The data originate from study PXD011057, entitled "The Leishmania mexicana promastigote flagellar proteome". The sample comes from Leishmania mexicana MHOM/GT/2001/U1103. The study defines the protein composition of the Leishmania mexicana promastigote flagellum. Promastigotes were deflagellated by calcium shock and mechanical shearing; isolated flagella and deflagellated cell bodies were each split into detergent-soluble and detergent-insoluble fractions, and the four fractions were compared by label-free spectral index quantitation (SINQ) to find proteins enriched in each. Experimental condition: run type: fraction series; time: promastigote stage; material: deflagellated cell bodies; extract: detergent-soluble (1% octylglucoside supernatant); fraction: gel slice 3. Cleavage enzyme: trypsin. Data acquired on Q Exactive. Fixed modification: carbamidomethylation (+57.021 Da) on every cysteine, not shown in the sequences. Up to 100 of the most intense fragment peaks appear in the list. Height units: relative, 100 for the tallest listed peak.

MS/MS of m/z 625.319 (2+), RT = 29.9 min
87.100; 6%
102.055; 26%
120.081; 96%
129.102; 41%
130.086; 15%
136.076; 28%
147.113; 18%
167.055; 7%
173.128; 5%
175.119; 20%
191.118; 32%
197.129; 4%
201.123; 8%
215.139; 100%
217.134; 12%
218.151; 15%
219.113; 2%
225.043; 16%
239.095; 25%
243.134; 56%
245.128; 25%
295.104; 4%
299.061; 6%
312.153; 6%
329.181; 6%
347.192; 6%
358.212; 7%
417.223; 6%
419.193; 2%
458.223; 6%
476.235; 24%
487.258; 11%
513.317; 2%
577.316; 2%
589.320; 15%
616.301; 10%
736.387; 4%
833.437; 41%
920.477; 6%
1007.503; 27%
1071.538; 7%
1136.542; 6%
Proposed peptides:
1) LESSPFIEQ(deam)AK | 0.99
Modifications: deamidation on Q9
Formula: C56H88N12O20
Matched intensity: 78%
Cleavages seen: 10 of 10
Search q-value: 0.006
Source protein: Heat shock protein 83-1 (LMXM_32_0312, E9B3L2)
Location: 474-484
Matched peaks:
- 215.139: a(2)
- 120.081: immonium F
- 243.134: b(2)
- 129.102: y(1)-H2O
- 833.437: y(7)
- 1007.503: y(9)
- 102.055: immonium E
- 245.128: internal PF
- 476.235: y(4)
- 147.113: y(1)
- 218.151: y(2)
- 130.086: y(1)-NH3
- 589.320: y(5)
- 217.134: internal PF-CO
- 487.258: internal PFIE
- 616.301: internal PFIEQ(deam)
- 201.123: y(2)-NH3
- 358.212: internal PFI
- 312.153: b(3)-H2O
- 329.181: y(3)-H2O
- 347.192: y(3)
- 417.223: y(7) 2+
- 458.223: y(4)-H2O
- 1136.542: y(10)
- 920.477: y(8)
- 736.387: y(6)
- 419.193: internal SSPF